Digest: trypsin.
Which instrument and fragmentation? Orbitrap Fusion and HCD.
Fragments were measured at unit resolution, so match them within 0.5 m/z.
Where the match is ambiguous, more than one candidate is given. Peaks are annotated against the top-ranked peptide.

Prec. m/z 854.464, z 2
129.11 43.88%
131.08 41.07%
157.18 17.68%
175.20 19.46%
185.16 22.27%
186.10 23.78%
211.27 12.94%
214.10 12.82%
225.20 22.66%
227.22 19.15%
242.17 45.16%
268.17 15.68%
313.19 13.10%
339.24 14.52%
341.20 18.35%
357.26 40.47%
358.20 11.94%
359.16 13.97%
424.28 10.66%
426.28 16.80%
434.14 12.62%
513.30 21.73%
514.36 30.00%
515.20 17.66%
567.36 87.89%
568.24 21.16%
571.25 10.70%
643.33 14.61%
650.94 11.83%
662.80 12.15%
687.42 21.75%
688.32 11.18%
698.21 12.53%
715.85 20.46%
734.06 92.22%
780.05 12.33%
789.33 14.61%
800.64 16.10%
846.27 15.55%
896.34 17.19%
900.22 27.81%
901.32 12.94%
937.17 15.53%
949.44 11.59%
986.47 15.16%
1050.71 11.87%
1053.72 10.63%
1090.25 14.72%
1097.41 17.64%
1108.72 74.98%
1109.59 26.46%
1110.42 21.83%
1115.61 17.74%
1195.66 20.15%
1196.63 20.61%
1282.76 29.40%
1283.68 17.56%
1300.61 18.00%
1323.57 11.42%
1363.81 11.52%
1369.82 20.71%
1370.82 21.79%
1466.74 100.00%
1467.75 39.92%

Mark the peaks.
y3 (357.26) | y5 (567.36) | y10 (1108.72) | y11 (1195.66) | y12 (1282.76) | y13 (1369.82) | y14 (1466.74) | y14++ (734.06) | b2 (242.17) | b3 (339.24) | b4 (426.28) | b5 (513.30) | y1-H2O (129.11) | b2-NH3 (225.20) | b9-NH3 (896.34) | a2 (214.10) | y3 isotope (358.20) | y5 isotope (568.24) | y10 isotope (1109.59) | y12 isotope (1283.68) | y13 isotope (1370.82) | y14 isotope (1467.75)

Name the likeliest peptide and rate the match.
LQPSSSPDTLDPLPIK (0.99)

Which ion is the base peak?
m/z 1466.74 is y14: the last 14 residues (PSSSPDTLDPLPIK), charge 1+.

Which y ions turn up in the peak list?
y3, y5, y10, y11, y12, y13 and y14.

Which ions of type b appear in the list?
b2, b3, b4 and b5.

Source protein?
Ataxin-2 isoform X1 (atxn2.S, A0A8J0UAB1), residues 597 to 612 (not unique: other genes encoding it, 1).